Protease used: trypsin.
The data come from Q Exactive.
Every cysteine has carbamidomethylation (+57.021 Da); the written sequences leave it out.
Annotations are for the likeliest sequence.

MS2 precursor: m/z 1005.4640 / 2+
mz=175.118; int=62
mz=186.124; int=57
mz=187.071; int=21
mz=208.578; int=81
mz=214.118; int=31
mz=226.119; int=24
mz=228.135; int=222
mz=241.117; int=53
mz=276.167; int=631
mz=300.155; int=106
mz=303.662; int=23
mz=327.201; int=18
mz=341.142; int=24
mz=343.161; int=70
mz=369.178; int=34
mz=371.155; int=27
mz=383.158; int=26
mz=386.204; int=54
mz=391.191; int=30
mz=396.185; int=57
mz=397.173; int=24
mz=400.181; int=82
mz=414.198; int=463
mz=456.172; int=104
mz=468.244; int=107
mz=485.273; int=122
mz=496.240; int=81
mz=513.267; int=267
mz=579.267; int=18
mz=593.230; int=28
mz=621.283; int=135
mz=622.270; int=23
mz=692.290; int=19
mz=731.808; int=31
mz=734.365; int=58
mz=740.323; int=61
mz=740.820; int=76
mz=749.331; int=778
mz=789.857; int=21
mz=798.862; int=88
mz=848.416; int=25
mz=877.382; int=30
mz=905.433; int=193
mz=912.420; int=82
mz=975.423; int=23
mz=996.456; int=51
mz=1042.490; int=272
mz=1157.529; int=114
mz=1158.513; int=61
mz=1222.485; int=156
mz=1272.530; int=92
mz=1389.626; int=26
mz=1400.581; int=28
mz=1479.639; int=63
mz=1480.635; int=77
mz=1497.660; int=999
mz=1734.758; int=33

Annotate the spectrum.
175.118 = y1, 186.124 = int. NV-CO, 187.071 = b2, 214.118 = int. NV, 226.119 = int. PQ, 228.135 = int. LN, 276.167 = y2, 300.155 = b3, 327.201 = int. LNV, 343.161 = int. DLN, 386.204 = a4, 391.191 = y3, 396.185 = b4-H2O, 397.173 = b4-NH3, 414.198 = b4, 456.172 = int. PQDD, 485.273 = a5, 496.240 = b5-NH3, 513.267 = b5, 579.267 = y10^2, 593.230 = int. PQDDH, 621.283 = y5, 692.290 = y12-NH3^2, 734.365 = y6, 740.323 = y13-H2O^2, 740.820 = y13-NH3^2, 749.331 = y13^2, 789.857 = y14-H2O^2, 798.862 = y14^2, 848.416 = y7, 905.433 = y8, 912.420 = y16^2, 996.456 = precursor-H2O^2, 1042.490 = y9, 1157.529 = y10, 1272.530 = y11, 1389.626 = b13, 1400.581 = y12, 1479.639 = y13-H2O, 1480.635 = y13-NH3, 1497.660 = y13, 1734.758 = b16

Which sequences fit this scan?
ADLNVPQDDHGNITEDTR
Certainty: near certain, 99%

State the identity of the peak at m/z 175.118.
Peak m/z 175.118 -> y1: the last residue (R), charge 1+.

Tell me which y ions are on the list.
y1, y2, y3, y5, y6, y7, y8, y9, y10, y11, y12, y13, y14 and y16.

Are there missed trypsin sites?
None present.

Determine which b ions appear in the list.
b2, b3, b4, b5, b13 and b16.